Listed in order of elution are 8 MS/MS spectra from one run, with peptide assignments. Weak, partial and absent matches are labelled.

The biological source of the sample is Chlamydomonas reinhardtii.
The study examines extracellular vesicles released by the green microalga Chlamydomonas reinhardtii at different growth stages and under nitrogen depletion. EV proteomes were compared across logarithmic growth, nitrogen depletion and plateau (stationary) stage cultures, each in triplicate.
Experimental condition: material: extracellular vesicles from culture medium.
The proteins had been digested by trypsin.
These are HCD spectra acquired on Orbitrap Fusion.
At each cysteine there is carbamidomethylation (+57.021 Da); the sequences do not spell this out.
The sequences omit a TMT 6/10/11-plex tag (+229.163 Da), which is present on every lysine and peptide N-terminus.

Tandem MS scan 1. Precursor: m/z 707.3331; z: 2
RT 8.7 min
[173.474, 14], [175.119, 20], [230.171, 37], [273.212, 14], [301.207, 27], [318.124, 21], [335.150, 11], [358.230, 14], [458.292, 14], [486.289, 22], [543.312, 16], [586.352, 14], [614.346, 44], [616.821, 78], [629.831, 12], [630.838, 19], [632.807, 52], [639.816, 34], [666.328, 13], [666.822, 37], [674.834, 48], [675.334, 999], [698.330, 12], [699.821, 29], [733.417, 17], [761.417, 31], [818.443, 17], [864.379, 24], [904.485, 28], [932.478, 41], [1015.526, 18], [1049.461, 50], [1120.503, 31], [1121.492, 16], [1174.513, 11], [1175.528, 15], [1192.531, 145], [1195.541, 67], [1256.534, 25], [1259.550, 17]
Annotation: y1 +R (175.119) | y2 +C (335.150) | b1 +A (301.207) | b2 +G (358.230) | b3 +Q (486.289) | b4 +G (543.312) | b5 +A (614.346) | b6 +F (761.417) | b7 +G (818.443) | b8 +N (932.478) | y2-NH3 (318.124) | y8-CH4SO (864.379) | y10-CH4SO (1049.461) | a1 (273.212) | a3 (458.292) | a5 (586.352) | a6 (733.417) | a8 (904.485) | prec-CH4SO++ (675.334) | prec-H2O++ (698.330) | cleaved tag (230.171)
Sequence: AGQGAFGNM(ox)CR (fairly confident)
Elemental formula: C54[13C]4H93N18[15N]O18S2 | Measured neutral mass: 1412.652 Da

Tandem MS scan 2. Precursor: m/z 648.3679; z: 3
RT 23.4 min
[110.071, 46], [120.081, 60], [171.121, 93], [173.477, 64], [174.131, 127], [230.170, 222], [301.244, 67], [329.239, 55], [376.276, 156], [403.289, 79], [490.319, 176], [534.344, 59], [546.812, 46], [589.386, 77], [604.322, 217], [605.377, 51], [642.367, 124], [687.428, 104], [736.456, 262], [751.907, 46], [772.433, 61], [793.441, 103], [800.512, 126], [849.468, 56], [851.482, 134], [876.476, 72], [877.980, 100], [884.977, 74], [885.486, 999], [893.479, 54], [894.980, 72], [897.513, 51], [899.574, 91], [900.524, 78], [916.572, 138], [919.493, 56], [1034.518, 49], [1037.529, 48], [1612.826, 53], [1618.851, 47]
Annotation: y1 +K (376.276) | y5 (793.441) | b6 (900.524) | prec-H2O+++ (642.367) | immonium H (110.071) | cleaved tag (230.170)
Sequence: QMLVQAIHSCAVK (doubtful)
Measured neutral mass: 1942.082 Da

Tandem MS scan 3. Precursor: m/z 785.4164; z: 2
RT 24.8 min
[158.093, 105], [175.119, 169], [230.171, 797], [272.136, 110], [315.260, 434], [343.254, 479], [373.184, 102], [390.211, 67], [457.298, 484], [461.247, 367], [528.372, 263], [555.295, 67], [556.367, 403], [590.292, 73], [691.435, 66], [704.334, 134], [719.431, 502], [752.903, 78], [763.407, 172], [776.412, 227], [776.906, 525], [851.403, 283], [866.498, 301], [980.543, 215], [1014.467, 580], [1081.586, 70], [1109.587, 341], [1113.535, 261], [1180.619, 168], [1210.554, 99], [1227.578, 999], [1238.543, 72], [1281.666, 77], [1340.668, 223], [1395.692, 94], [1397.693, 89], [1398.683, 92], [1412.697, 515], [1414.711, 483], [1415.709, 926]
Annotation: y1 +R (175.119) | y4 +TGG (390.211) | y5 +A (461.247) | y6 +E (590.292) | y7 +N (704.334) | y8 +F (851.403) | y9 +Y (1014.467) | y10 +V (1113.535) | y11 +N (1227.578) | b1 +I (343.254) | b2 +N (457.298) | b3 +V (556.367) | b4 +Y (719.431) | b5 +F (866.498) | b6 +N (980.543) | b7 +E (1109.587) | b8 +A (1180.619) | b9 +T (1281.666) | y1-NH3 (158.093) | y3-NH3 (272.136) | y4-NH3 (373.184) | y11-NH3 (1210.554) | a1 (315.260) | a3 (528.372) | a4 (691.435) | a7 (1081.586) | prec-H2O++ (776.412) | prec-NH3++ (776.906) | cleaved tag (230.171)
Sequence: INVYFNEATGGR (confident)
Elemental formula: C67[13C]4H109N18[15N]O21 | Measured neutral mass: 1568.818 Da

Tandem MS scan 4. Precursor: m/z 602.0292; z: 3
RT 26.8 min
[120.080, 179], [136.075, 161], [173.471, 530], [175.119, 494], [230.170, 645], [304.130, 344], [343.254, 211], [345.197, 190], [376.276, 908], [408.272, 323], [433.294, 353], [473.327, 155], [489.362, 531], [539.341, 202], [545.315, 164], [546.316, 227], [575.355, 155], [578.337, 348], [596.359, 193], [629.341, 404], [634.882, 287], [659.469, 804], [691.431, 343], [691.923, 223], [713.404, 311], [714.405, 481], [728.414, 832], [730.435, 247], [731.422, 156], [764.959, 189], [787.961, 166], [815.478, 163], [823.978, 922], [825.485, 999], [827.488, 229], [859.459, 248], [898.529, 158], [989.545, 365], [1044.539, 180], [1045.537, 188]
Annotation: y1 +R (175.119) | y8 (989.545) | y10++ +LK (730.435) | b1 +D (345.197) | b3++ +LK (408.272) | b6++ +PEN (578.337) | b7++ +I (634.882) | b8++ +L (691.431) | b9++ +F (764.959) | b10++ +T (815.478) | prec-NH3+++ (596.359) | immonium F (120.080) | cleaved tag (230.170)
Sequence: DLKPENILFTR (leaning)
Measured neutral mass: 1803.066 Da

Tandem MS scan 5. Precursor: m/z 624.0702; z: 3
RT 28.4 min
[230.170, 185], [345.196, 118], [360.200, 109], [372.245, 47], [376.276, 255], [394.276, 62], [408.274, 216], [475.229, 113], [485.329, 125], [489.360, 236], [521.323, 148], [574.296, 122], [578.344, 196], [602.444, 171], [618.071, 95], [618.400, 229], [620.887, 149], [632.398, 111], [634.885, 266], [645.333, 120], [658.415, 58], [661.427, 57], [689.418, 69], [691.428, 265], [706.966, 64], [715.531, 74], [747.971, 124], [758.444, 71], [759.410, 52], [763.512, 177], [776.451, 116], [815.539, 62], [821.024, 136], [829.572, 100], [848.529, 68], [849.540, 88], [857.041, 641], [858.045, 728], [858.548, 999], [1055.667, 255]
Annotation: y1 +K (376.276) | y2 +L (489.360) | y3 +L (602.444) | y4 +L (715.531) | y5 +N (829.572) | y7 +PE (1055.667) | y8++ +K (706.966) | y9++ +L (763.512) | b1 +D (345.196) | b3 +LK (815.539) | b3++ (408.274) | b5++ +PE (521.323) | b6++ +N (578.344) | b7++ +L (634.885) | b8++ +L (691.428) | b9++ +L (747.971) | prec-H2O+++ (618.071) | prec-NH3+++ (618.400) | cleaved tag (230.170)
Sequence: DLKPENLLLK (fairly confident)
Elemental formula: C78[13C]12H155N16[15N]3O22 | Measured neutral mass: 1869.189 Da

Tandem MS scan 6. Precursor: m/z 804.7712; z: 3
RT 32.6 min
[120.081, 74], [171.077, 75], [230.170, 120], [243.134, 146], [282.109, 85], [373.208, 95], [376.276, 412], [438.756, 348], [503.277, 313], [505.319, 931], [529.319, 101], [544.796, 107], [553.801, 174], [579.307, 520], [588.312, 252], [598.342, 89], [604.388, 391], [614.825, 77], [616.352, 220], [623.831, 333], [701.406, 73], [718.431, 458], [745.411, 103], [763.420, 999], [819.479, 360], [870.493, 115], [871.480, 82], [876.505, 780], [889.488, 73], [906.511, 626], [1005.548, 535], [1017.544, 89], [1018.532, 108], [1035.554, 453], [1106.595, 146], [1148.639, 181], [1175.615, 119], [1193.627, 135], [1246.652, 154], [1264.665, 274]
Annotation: y1 +K (376.276) | y2 +E (505.319) | y3 +V (604.388) | y4 +N (718.431) | y5 +T (819.479) | y6 +S (906.511) | y7 +E (1035.554) | y8 +L (1148.639) | b3 +EGL (529.319) | b4 +S (616.352) | b5 +F (763.420) | b6 +I (876.505) | b7 +E (1005.548) | b8 +T (1106.595) | b9 +S (1193.627) | b10 +A (1264.665) | y4-NH3 (701.406) | y6-NH3 (889.488) | y7-H2O (1017.544) | y7-NH3 (1018.532) | b4-H2O (598.342) | b5-H2O (745.411) | b9-H2O (1175.615) | b10-H2O (1246.652) | int IE (243.134) | int TSAL (373.208) | immonium F (120.081) | cleaved tag (230.170)
Sequence: EGLSFIETSALESTNVEK (confident)
Elemental formula: C100[13C]8H176N22[15N]2O37 | Measured neutral mass: 2411.292 Da

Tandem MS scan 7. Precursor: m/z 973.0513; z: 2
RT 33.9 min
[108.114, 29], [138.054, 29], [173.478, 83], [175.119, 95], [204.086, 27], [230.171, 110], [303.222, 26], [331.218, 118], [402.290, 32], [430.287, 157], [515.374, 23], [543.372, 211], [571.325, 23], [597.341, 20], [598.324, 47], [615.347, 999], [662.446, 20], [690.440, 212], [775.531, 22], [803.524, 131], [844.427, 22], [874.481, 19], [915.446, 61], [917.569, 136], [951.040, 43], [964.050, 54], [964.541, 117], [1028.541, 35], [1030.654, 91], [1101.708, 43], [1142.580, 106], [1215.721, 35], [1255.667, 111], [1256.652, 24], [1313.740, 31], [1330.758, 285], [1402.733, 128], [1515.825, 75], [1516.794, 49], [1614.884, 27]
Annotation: y1 +R (175.119) | y5 (615.347) | y7 +ND (844.427) | y8 +A (915.446) | y9 +L (1028.541) | y10 +N (1142.580) | y11 +L (1255.667) | y12 +F (1402.733) | y13 +L (1515.825) | y14 +V (1614.884) | b1 +T (331.218) | b2 +V (430.287) | b3 +L (543.372) | b4 +F (690.440) | b5 +L (803.524) | b6 +N (917.569) | b7 +L (1030.654) | b9 +AN (1215.721) | b10 +D (1330.758) | y5-H2O (597.341) | y5-NH3 (598.324) | b10-NH3 (1313.740) | a1 (303.222) | a2 (402.290) | a3 (515.374) | a4 (662.446) | a5 (775.531) | prec-H2O++ (964.050) | prec-NH3++ (964.541) | cleaved tag (230.171)
Sequence: TVLFLNLANDPTIER (confident)
Elemental formula: C85[13C]4H146N21[15N]O26 | Measured neutral mass: 1944.088 Da

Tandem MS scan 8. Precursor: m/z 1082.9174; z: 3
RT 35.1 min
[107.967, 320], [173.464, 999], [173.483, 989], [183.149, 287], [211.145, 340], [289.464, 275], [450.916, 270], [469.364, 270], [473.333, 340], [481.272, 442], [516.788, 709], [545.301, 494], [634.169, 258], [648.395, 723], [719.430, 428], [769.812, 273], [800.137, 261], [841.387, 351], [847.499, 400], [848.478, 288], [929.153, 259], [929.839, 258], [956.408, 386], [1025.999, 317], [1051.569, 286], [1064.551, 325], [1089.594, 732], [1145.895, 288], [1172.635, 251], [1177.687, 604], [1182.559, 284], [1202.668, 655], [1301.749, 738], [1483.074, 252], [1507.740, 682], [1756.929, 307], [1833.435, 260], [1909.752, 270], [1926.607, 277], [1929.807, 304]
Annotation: y7 (841.387) | y8 +D (956.408) | y13 (1507.740) | b4 (648.395) | b5 +A (719.430) | b6 +Q (847.499) | b9 +NAG (1089.594) | b10 +L (1202.668) | b11 +V (1301.749)
Sequence: YAAIAQNAGLVPIVEPEVLLDGEHDIDR (fairly confident)
Elemental formula: C142[13C]4H233N36[15N]O46 | Measured neutral mass: 3245.730 Da